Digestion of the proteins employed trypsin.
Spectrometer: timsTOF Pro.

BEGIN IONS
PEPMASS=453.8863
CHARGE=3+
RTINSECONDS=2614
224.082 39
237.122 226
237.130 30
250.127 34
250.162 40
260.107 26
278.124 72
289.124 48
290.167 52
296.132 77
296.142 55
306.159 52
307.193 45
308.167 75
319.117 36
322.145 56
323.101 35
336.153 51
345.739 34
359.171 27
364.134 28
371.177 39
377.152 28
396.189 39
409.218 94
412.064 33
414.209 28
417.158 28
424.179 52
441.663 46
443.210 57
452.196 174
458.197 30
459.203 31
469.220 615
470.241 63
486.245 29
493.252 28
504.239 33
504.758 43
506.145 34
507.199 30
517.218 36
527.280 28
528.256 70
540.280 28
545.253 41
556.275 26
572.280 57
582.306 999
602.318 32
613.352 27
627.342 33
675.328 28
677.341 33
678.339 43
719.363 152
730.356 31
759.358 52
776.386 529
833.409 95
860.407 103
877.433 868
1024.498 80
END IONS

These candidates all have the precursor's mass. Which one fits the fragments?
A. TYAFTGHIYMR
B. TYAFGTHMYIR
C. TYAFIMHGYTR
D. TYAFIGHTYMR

Candidate A: TYAFTGHIYMR. b and y ion matches: 8 for A, 5 for B, 3 for C and 5 for D.

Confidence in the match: very strong
Ion assignments:
ion	m/z
y4	582.306
y7	877.433
y3	469.220
y6	776.386
a2	237.122
y3-NH3	452.196
y5	719.363
y7-NH3	860.407
internal-TGHI	409.218
y8	1024.498
internal-TGH	296.132
internal-TGH-H2O	278.124
y6-NH3	759.358
y2	306.159
b3	336.153
internal-HIYM	545.253
y8-NH3++	504.239
internal-HIY	414.209